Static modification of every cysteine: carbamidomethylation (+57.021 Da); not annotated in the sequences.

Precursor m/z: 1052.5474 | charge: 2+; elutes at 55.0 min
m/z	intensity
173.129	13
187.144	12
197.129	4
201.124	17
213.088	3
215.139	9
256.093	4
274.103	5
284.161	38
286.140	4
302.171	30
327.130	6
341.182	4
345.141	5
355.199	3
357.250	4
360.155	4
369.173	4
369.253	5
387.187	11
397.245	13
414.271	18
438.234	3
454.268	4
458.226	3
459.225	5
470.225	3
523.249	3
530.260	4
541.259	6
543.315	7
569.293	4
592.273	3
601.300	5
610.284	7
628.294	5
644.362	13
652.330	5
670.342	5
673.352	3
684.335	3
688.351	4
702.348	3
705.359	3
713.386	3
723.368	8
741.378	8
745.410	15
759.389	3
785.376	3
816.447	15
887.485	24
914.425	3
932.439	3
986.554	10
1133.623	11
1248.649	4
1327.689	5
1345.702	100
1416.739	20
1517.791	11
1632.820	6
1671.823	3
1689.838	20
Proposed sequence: SLTIGDTAPDFVAATTEGPIK
Chance of being right: 99%
Other candidates: nothing close
PTMs: none
Chemical formula: C93H150N22O33
Intensity explained: 85%
Bond coverage: 17 of 20
Protein match: Anti-oxydant protein, AhpC/TSA family (FRAAL0302, Q0RTW8)
Position in protein: 2-22
Species: Frankia alni
Neutral mass: 2103.080 Da
What each peak is:
m/z 173.13: a2
m/z 187.14: int LT-28
m/z 197.13: int LT-18
m/z 201.12: b2
m/z 213.09: int PD
m/z 215.14: int LT
m/z 256.09: int GDT-18
m/z 274.10: int GDT
m/z 284.16: b3-18
m/z 286.14: int IGD
m/z 302.17: b3
m/z 345.14: int GDTA
m/z 357.25: y3
m/z 360.16: int PDF
m/z 387.19: int TIGD
m/z 397.25: b4-18
m/z 414.27: y4
m/z 454.27: b5-18
m/z 459.23: int PDFV
m/z 530.26: int PDFVA
m/z 543.32: y5
m/z 569.29: b6-18
m/z 601.30: int PDFVAA
m/z 644.36: y6
m/z 670.34: b7-18
m/z 673.35: y13^2+
m/z 688.35: b7
m/z 741.38: b8-18
m/z 745.41: y7
m/z 759.39: b8
m/z 816.45: y8
m/z 887.49: y9
m/z 986.55: y10
m/z 1133.62: y11
m/z 1248.65: y12
m/z 1327.69: y13-18
m/z 1345.70: y13
m/z 1416.74: y14
m/z 1517.79: y15
m/z 1632.82: y16
m/z 1671.82: y17-18
m/z 1689.84: y17

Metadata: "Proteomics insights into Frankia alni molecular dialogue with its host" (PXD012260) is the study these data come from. The biological source of the sample is Frankia alni ACN14a. Recorded for this sample: strain: ACN14a. Proteolytic enzyme: trypsin. Instrument: Q Exactive.